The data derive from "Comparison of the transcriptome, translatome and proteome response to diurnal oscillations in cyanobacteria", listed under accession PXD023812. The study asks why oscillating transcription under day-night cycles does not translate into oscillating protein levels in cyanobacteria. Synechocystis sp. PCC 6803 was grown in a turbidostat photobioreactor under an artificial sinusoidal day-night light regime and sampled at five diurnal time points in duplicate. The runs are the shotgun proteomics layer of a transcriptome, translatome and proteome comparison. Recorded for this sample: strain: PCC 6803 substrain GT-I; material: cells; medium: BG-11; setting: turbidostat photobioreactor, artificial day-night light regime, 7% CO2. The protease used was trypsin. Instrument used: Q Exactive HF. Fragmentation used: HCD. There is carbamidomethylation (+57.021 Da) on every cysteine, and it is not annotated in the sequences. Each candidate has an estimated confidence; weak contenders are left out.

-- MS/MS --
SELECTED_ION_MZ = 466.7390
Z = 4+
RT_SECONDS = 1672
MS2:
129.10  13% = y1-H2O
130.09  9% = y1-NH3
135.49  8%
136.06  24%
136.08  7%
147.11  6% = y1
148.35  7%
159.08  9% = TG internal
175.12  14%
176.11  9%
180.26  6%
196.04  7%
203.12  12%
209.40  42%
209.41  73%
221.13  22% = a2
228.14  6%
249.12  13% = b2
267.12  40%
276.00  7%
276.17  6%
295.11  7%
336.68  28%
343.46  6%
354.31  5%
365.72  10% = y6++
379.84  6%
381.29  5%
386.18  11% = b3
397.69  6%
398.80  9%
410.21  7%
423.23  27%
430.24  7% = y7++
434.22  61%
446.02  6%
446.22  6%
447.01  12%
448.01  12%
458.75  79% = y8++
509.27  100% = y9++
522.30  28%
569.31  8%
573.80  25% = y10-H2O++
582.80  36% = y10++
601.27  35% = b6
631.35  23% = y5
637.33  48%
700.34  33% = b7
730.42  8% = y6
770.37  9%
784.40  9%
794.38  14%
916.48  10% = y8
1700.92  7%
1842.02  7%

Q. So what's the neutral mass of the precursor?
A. 1862.927 Da [(m/z − 1.00728) × 4].

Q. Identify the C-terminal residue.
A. Lysine (K).

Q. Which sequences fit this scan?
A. TFHTGGVFTGEVARQEK
Probability: 99%